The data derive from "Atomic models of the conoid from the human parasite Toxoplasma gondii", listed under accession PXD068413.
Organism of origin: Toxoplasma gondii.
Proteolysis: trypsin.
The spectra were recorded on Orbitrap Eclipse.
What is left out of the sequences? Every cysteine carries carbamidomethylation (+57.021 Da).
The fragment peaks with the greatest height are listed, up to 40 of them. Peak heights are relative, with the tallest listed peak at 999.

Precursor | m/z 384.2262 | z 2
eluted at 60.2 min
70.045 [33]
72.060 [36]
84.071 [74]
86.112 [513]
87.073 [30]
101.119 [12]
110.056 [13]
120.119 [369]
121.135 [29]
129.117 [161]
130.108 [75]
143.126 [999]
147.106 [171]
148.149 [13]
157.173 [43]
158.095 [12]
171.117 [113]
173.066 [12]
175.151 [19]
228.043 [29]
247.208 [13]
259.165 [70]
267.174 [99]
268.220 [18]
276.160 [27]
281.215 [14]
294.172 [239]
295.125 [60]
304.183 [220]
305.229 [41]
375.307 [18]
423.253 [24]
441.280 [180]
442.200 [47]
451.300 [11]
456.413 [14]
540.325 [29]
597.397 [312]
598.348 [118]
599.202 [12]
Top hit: GLGVFFK
Confidence: highly likely
Alternatives: -
PTMs: none
Error: +0.1 ppm
Bonds covered: 3 of 6
Measured neutral mass: 766.438 Da
Order not shown by the fragments: G1-L2, V4-F5, F6-K7
Annotated peaks: b2 at 171.117 | y2 at 294.172 | y4 at 540.325